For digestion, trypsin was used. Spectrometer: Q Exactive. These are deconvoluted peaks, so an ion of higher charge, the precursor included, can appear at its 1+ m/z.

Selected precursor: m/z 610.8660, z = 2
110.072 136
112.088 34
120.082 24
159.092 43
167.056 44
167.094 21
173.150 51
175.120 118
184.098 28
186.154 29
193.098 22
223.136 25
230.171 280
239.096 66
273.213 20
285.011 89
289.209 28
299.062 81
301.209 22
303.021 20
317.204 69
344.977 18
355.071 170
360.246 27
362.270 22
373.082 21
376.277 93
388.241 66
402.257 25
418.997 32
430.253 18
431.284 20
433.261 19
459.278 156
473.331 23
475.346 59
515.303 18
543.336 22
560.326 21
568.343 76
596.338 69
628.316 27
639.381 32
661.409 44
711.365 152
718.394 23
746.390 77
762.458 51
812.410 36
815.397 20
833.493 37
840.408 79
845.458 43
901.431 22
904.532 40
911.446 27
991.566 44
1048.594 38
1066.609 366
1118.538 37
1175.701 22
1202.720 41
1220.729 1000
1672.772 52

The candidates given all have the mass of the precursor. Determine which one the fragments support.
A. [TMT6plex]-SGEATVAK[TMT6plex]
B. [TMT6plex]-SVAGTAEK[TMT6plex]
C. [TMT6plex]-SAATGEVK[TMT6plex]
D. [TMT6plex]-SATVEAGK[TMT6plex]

C
Totals of matched b and y ions: 4 for A, 4 for B, 12 for C and 6 for D.

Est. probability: 0.99
Fragment matches:
230.171  whole tag
289.209  a1
317.204  b1
360.246  a2
376.277  y1
388.241  b2
431.284  a3
459.278  b3
475.346  y2
560.326  b4
661.409  y4
718.394  a6
746.390  b6
762.458  y5
833.493  y6
845.458  b7
904.532  y7
1220.729  parent